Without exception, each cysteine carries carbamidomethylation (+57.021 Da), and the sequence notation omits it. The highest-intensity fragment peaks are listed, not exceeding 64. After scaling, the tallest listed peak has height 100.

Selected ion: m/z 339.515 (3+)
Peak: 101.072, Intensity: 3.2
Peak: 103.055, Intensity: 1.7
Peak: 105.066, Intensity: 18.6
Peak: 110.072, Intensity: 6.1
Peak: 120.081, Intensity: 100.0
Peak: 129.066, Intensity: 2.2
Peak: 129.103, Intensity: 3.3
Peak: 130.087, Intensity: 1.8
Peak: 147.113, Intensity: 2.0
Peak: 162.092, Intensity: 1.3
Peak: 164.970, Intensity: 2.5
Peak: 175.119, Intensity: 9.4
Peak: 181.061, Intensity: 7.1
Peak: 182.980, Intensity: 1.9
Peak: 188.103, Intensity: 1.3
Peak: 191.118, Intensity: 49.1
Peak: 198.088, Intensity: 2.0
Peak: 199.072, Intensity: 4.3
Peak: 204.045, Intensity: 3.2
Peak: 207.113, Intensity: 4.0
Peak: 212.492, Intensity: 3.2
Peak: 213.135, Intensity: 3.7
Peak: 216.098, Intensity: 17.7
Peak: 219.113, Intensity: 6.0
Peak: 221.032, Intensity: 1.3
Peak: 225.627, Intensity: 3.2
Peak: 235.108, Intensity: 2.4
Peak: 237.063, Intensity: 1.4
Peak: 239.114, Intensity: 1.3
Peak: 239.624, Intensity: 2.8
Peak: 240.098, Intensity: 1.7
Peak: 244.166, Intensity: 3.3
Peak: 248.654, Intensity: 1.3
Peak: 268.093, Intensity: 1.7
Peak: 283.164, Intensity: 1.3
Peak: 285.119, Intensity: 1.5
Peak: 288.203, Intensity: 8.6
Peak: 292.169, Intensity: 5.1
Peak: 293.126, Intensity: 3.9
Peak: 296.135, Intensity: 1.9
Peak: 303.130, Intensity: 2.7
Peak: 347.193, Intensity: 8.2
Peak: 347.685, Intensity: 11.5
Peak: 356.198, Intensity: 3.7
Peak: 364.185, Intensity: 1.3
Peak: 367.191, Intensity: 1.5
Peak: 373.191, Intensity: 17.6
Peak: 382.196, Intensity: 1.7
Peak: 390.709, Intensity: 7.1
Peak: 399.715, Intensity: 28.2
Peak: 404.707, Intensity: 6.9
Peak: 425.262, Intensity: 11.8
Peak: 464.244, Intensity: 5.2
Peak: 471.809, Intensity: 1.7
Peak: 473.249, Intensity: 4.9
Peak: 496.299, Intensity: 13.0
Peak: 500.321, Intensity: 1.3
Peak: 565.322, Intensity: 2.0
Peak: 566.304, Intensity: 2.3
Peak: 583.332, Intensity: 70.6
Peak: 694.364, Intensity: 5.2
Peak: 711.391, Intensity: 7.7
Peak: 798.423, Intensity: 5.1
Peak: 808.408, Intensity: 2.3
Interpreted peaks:
immonium Q: 101.072
immonium H: 110.072
immonium F: 120.081
y1+: 175.119
internal SQ-CO: 188.103
a2+: 191.118
internal SQ-H2O: 198.088
internal FS-CO: 207.113
y3++: 213.135
internal SQ: 216.098
b2+: 219.113
internal FS: 235.108
y4++: 248.654
y5-H2O++: 283.164
internal SQS-H2O: 285.119
y2+: 288.203
y5++: 292.169
internal SAH: 296.135
internal SQS: 303.130
y6-H2O++: 347.193
y6-NH3++: 347.685
y6++: 356.198
y7-H2O++: 390.709
y7++: 399.715
y3+: 425.262
y8-H2O++: 464.244
y8++: 473.249
y4+: 496.299
y5-H2O+: 565.322
y5-NH3+: 566.304
y5+: 583.332
y6-NH3+: 694.364
y6+: 711.391
y7+: 798.423
Proposed sequence: AFSQSAHLR
Estimated confidence: near certain
Theoretical neutral mass: 1015.5199 Da | Share of listed intensity explained: 79% | Organism: Homo sapiens | Order not shown by the fragments: none

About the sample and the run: Species sampled: Homo sapiens. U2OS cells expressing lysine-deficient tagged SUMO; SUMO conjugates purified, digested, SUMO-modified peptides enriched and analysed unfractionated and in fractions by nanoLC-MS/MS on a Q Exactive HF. Recorded for this sample: strain: U2OS; material: cells; method: Q Exactive HF; fraction: F4. For digestion, trypsin was used. Which fragmentation method? HCD.